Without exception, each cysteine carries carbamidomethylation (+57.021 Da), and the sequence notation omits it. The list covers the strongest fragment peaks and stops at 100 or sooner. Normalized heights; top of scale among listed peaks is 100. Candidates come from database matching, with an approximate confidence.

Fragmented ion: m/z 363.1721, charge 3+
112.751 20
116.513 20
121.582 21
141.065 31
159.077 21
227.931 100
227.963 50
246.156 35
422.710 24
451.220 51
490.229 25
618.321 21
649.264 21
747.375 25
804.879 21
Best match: ADGPEKEDAR
Confidence: confident, 99%
Modified residues: none
Theoretical neutral mass: 1086.4942 Da
Mass error: +0.3 ppm
Matched intensity: 42%
Cleavages seen: 6 of 9
Observed mass: 1086.494 Da
Residues whose order the peaks leave open: A1-D2, E7-D8, A9-R10
Ion assignments:
  451.22 y8++
  246.16 y2
  490.23 y4
  747.38 y6
  422.71 y7++
  618.32 y5
  159.08 a2

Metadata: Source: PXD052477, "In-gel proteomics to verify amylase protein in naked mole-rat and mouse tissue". Organisms in this study: Mus musculus and Heterocephalus glaber. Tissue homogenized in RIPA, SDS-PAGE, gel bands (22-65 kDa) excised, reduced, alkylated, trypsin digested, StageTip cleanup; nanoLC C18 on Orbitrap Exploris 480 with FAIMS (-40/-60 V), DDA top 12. Enzyme: trypsin. Precursors were fragmented using HCD; instrument: Orbitrap Exploris 480.